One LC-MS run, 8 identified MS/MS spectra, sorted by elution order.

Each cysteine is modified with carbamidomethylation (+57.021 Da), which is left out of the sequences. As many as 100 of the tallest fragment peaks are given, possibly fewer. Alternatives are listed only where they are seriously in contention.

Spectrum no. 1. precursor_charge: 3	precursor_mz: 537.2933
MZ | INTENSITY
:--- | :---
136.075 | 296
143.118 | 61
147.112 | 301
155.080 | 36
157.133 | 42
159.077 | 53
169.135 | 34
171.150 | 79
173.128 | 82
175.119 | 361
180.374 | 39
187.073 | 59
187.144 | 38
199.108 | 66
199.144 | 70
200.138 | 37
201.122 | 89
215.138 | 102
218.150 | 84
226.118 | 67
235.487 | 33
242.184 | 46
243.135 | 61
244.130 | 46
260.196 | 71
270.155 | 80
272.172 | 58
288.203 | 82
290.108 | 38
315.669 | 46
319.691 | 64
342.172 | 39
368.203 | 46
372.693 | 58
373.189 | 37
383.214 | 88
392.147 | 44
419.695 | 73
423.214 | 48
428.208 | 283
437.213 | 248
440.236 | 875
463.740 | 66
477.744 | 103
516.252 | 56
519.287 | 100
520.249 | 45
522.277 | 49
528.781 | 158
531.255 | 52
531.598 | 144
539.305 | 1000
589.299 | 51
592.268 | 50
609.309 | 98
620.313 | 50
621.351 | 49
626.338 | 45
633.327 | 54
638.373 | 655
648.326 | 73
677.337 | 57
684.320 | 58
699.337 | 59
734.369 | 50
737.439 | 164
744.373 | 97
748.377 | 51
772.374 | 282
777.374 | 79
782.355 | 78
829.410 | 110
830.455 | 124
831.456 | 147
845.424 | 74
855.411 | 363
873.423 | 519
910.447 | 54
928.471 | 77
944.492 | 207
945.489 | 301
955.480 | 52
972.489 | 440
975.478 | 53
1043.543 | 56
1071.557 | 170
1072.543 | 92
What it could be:
- NPRPSGYTVVVGAHR - 99%
Annotated peaks: 539.305 = y5+; 440.236 = y4+; 638.373 = y6+; 873.423 = b8+; 972.489 = b9+; 855.411 = b8-H2O+; 175.119 = y1+; 136.075 = immonium Y; 428.208 = b8-H2O++; 772.374 = b7+; 437.213 = b8++; 944.492 = a9+; 1071.557 = b10+; 737.439 = y7+; 477.744 = b9-H2O++; 609.309 = b6+; 744.373 = a7+; 201.122 = int TV; 383.214 = y3+; 173.128 = int TV-CO; 270.155 = y5++; 171.150 = int VV-CO; 845.424 = a8+; 199.144 = int VV; 319.691 = y6++; 621.351 = y6-NH3+; 522.277 = y5-NH3+; 368.203 = b3+
Further peaks fit a co-eluting peptide: KFDELTPEESKER (3+, m/z 536.60): 519.287 = y4+; 633.327 = b5+; 648.326 = y5+; 734.369 = b6+; 777.374 = y6+; 975.478 = y8+

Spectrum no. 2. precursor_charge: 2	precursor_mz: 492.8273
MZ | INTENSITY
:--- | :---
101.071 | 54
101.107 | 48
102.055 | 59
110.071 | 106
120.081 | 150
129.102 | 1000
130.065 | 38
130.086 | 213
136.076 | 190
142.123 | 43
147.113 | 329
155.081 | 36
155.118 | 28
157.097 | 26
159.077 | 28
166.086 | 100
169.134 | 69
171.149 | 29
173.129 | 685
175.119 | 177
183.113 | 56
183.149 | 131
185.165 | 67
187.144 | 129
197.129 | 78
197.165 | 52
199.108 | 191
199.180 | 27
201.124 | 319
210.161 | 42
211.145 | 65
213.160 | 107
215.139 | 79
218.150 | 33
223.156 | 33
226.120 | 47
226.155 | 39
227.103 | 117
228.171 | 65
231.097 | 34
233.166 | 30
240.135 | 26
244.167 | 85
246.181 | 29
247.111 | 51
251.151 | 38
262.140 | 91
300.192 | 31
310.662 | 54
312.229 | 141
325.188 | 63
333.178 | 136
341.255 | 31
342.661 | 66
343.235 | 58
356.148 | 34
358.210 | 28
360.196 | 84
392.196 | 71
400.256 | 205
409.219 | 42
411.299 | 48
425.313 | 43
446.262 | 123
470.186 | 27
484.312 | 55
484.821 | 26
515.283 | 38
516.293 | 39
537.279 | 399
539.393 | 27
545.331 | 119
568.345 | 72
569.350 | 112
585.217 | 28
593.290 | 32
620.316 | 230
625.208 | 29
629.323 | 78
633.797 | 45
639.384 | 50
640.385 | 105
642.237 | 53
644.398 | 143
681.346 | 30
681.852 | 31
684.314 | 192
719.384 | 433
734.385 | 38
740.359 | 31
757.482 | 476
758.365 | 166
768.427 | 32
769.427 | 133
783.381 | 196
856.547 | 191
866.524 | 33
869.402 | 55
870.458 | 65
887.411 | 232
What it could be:
- KVLVVIADK - 99%
Annotated peaks: 129.102 = y1-H2O+; 757.482 = y7+; 147.113 = y1+; 130.086 = y1-NH3+; 856.547 = y8+; 644.398 = y6+; 312.229 = int VLV; 333.178 = y3+; 446.262 = y4+; 545.331 = y5+; 262.140 = y2+; 228.171 = b2+; 211.145 = b2-NH3+; 484.312 = precursor-NH3++; 411.299 = int VLVV; 101.107 = a1+; 425.313 = int LVVI; 210.161 = b2-H2O+; 341.255 = b3+; 539.393 = b5+
Further peaks fit a co-eluting peptide: TVVM(ox)GASFR (2+, m/z 492.25): 175.119 = y1+; 201.124 = b2+; 300.192 = b3+; 409.219 = y3+; 537.279 = y5+; 684.314 = y6+; 783.381 = y7+

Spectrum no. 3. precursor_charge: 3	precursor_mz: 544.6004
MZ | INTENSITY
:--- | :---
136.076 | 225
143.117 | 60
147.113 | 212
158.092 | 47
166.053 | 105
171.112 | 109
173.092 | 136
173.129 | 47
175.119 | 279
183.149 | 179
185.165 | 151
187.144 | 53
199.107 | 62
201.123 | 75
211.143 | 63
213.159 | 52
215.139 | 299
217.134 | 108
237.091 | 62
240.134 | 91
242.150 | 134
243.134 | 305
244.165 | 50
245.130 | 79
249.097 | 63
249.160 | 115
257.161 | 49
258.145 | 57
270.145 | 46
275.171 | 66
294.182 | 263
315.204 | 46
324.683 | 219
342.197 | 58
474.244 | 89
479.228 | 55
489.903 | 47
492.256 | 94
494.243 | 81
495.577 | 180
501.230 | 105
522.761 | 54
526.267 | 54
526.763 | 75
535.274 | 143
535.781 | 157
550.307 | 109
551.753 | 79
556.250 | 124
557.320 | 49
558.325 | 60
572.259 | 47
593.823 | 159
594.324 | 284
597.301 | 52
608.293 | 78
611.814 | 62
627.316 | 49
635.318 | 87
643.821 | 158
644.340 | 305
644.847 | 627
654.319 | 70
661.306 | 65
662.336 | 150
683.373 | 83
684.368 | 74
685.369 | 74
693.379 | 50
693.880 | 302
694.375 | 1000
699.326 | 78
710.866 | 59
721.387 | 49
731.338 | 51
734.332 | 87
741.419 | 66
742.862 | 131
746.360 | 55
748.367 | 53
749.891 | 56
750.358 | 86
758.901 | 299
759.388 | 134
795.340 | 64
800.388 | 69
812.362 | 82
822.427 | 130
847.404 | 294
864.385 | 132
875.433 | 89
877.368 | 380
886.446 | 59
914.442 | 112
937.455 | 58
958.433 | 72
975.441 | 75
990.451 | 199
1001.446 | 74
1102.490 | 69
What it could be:
- FPTALTHNDNM(ox)VQK - 90%
Annotated peaks: 147.113 = y1+; 495.577 = y13+++; 643.821 = y11++; 864.385 = y7+; 742.862 = y13++; 217.134 = a2+; 501.230 = y8++; 635.318 = y5+; 734.332 = b13-H2O++; 750.358 = y6+; 551.753 = y9++; 245.130 = b2+; 608.293 = y10++; 1001.446 = y8+; 1102.490 = y9+; 800.388 = y7-CH4SO+; 275.171 = y2+; 611.814 = y11-CH4SO++; 710.866 = y13-CH4SO++; 937.455 = y8-CH4SO+; 258.145 = y2-NH3+; 257.161 = y2-H2O+

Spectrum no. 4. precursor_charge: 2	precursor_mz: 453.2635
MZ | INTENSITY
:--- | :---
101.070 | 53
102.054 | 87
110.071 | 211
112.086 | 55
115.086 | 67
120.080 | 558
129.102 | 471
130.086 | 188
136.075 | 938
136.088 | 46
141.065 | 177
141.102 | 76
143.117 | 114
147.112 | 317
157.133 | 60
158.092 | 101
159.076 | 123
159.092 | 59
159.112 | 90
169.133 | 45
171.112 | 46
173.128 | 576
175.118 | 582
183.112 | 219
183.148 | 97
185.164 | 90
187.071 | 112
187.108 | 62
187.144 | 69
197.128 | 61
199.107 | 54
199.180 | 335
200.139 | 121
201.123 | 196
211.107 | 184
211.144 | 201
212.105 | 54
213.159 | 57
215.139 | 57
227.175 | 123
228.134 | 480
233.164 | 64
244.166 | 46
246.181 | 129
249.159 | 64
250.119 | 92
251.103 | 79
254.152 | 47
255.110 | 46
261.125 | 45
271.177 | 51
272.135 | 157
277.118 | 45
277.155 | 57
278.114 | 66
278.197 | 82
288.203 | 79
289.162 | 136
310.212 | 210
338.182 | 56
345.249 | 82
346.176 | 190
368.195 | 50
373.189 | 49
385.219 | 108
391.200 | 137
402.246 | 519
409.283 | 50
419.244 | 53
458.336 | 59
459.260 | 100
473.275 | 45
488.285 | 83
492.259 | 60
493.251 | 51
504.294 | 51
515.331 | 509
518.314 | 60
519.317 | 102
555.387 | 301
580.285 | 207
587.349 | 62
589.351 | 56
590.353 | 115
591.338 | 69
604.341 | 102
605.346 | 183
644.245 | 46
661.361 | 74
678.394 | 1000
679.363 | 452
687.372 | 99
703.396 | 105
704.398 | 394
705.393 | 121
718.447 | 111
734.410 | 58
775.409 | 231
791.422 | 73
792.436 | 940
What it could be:
- INYLLNR - 99%
Annotated peaks: 678.394 = y5+; 792.436 = y6+; 136.075 = immonium Y; 175.118 = y1+; 402.246 = y3+; 515.331 = y4+; 228.134 = b2+; 775.409 = y6-NH3+; 211.107 = b2-NH3+; 272.135 = y2-NH3+; 391.200 = b3+; 289.162 = y2+; 200.139 = a2+; 385.219 = y3-NH3+; 158.092 = y1-NH3+; 661.361 = y5-NH3+; 112.086 = immonium R-NH3; 373.189 = b3-H2O+

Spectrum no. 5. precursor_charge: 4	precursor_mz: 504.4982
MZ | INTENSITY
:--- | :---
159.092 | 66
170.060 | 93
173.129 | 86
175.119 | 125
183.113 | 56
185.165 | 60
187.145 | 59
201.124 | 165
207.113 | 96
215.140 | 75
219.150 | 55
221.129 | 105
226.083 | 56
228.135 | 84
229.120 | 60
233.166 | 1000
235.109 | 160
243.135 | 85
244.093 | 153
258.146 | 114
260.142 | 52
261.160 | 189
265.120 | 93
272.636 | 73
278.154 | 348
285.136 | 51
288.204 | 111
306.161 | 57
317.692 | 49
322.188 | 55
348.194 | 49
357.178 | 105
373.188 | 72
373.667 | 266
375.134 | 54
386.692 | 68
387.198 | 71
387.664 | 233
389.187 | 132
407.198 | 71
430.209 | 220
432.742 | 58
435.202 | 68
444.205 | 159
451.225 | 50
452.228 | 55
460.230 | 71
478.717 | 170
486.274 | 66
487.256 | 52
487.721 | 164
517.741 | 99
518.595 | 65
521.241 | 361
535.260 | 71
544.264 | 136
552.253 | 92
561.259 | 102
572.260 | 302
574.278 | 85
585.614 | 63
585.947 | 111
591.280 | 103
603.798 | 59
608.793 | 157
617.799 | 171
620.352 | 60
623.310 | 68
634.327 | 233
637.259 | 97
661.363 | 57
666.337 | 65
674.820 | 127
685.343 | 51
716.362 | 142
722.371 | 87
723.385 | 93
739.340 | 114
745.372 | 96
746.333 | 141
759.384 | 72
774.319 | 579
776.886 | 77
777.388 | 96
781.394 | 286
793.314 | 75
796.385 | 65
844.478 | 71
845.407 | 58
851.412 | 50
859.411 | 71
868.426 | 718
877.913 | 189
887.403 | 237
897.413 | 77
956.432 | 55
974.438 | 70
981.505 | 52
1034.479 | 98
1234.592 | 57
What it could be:
- FISDYRDHISFINEMK - 99%
Annotated peaks: 233.166 = a2+; 868.426 = y7+; 521.241 = y4+; 278.154 = y2+; 572.260 = int YRDH; 781.394 = y6+; 634.327 = y5+; 261.160 = b2+; 877.913 = y14++; 617.799 = b10++; 608.793 = b10-H2O++; 389.187 = y3-H2O+; 585.947 = y14+++ isotope; 357.178 = int INE; 517.741 = b8++; 1034.479 = b8+; 777.388 = y12++ isotope; 574.278 = b9++; 776.886 = y12++; 897.413 = b7+; 407.198 = y3+; 435.202 = int DYR; 623.310 = y15+++; 796.385 = b13-NH3++; 585.614 = y14+++; 1234.592 = b10+; 375.134 = int NEM; 981.505 = y8+; 260.142 = y2-H2O+; 348.194 = b3+

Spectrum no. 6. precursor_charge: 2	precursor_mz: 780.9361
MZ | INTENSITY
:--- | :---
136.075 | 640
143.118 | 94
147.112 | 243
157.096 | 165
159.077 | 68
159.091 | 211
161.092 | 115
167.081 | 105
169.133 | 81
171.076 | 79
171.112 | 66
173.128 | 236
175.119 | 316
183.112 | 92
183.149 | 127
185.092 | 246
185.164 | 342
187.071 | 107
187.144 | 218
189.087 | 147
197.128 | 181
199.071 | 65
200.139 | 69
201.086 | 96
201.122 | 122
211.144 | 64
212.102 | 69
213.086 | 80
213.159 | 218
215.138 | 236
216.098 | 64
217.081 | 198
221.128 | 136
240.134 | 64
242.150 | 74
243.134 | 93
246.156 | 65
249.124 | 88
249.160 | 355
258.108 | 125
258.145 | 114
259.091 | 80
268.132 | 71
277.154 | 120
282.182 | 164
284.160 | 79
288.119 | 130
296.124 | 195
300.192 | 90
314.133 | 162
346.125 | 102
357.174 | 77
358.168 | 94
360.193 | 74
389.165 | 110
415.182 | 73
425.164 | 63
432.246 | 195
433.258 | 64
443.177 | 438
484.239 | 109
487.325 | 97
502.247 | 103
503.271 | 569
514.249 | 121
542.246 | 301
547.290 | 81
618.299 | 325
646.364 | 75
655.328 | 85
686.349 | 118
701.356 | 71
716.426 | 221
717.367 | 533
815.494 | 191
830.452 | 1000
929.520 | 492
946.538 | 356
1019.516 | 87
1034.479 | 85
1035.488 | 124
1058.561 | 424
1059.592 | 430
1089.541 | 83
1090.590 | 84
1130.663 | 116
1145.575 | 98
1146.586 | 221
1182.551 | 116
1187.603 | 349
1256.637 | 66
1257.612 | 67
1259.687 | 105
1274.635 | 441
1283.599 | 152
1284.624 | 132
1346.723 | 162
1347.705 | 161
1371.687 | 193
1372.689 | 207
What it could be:
- ITSEALMVTQQLVK - 99%
Annotated peaks: 929.520 = y8-NH3+; 946.538 = y8+; 147.112 = y1+; 215.138 = b2+; 716.426 = y6+; 187.144 = a2+; 815.494 = y7+; 197.128 = b2-H2O+; 1346.723 = y12+; 1130.663 = y10+; 484.239 = b5-H2O+; 1259.687 = y11+; 502.247 = b5+; 487.325 = y4+; 284.160 = b3-H2O+

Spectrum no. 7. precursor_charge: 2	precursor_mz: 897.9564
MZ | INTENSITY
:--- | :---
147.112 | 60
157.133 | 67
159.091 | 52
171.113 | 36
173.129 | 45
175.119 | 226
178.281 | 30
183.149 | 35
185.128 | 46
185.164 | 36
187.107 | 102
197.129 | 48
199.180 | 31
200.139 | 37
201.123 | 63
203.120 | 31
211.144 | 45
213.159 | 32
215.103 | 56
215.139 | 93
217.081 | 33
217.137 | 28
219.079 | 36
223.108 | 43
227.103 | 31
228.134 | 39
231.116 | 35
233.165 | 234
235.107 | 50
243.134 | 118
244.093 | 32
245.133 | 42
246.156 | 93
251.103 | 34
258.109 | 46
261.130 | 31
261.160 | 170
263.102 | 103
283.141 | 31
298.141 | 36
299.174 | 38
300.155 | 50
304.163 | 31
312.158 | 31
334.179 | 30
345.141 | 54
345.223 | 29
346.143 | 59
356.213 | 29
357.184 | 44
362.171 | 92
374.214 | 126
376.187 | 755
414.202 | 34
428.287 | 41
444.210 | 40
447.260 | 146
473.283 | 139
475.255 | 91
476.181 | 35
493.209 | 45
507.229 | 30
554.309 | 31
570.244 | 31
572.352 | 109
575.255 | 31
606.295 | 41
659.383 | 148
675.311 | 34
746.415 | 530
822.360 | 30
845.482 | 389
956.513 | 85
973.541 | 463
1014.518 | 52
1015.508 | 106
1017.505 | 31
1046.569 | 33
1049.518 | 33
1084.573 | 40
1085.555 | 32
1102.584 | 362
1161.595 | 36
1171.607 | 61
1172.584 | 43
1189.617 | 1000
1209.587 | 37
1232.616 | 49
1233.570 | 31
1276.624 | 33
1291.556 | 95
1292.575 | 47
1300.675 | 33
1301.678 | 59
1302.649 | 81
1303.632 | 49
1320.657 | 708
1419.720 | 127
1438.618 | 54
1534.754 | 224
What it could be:
- LFDVMSEQVSSVVQAR - 99%
Annotated peaks: 1189.617 = y11+; 376.187 = b3+; 1320.657 = y12+; 746.415 = y7+; 973.541 = y9+; 845.482 = y8+; 1102.584 = y10+; 233.165 = a2+; 175.119 = y1+; 1534.754 = y14+; 261.160 = b2+; 659.383 = y6+; 447.260 = a4+; 473.283 = y4+; 1419.720 = y13+; 374.214 = y3+; 572.352 = y5+; 263.102 = int FD; 187.107 = int VS; 246.156 = y2+; 362.171 = int FDV; 475.255 = b4+; 956.513 = y9-NH3+; 1302.649 = y12-H2O+; 1171.607 = y11-H2O+; 346.143 = int DVM; 215.103 = int DV; 345.141 = int SEQ; 235.107 = int FD-CO; 1303.632 = y12-NH3+; 258.109 = int EQ; 493.209 = int FDVM; 357.184 = y3-NH3+; 1172.584 = y11-NH3+; 606.295 = b5+; 444.210 = int SEQV; 1084.573 = y10-H2O+; 228.134 = int QV; 200.139 = int QV-CO; 219.079 = int MS; 476.181 = int MSEQ; 231.116 = int VM; 675.311 = b6-H2O+; 217.081 = int SE; 1085.555 = y10-NH3+; 203.120 = int VM-CO

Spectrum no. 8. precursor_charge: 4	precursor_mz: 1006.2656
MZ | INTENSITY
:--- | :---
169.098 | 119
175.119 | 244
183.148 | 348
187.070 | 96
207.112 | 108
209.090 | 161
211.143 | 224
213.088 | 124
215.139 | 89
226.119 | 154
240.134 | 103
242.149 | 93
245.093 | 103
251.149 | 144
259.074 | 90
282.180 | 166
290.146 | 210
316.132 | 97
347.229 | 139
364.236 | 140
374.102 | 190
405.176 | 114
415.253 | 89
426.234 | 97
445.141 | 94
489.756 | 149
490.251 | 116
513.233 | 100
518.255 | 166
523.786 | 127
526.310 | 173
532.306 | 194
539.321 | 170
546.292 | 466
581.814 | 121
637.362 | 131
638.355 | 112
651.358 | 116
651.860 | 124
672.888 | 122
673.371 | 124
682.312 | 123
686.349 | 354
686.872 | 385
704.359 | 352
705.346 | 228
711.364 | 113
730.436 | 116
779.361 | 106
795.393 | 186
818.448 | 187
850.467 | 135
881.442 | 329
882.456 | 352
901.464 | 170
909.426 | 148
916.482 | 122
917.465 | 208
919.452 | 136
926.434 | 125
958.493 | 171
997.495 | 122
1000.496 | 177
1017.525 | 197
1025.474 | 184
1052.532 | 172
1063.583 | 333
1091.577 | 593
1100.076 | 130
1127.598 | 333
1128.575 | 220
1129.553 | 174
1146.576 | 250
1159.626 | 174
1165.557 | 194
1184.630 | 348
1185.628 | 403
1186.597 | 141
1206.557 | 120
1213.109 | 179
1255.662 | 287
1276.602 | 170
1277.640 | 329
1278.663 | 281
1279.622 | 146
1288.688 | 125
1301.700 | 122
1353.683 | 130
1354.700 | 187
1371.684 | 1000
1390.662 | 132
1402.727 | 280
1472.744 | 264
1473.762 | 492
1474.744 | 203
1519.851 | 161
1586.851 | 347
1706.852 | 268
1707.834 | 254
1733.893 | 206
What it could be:
- RPSGKPEEPLPLALNSDNTLSVSFTPQETGEHFVTVK - 90%
Annotated peaks: 1371.684 = y12+; 1091.577 = b10+; 546.292 = b10++; 686.872 = b13++; 686.349 = y12++; 1063.583 = a10+; 881.442 = b8+; 1706.852 = y15+; 1472.744 = y13+; 1146.576 = y10+; 1128.575 = y10-H2O+; 1017.525 = y9+; 1000.496 = y9-NH3+; 1129.553 = y10-NH3+; 526.310 = b5+; 958.493 = b18++; 901.464 = b17++; 282.180 = int PLA; 489.756 = b9++; 347.229 = y3+; 1100.076 = b21-H2O++; 1353.683 = y12-H2O+; 651.860 = b12++ isotope; 916.482 = y8+; 1301.700 = b12+; 651.358 = b12++; 730.436 = y6+; 215.139 = y4-NH3++

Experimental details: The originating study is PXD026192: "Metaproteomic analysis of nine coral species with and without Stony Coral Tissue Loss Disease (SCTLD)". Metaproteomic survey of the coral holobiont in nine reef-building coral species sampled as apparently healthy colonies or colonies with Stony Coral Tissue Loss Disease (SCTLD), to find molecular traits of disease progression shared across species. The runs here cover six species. Experimental condition: organism: Meandrina meandrites; material: coral nubbin (tissue with skeleton). Enzymatic digestion was performed using trypsin. Recorded on Orbitrap Fusion Lumos.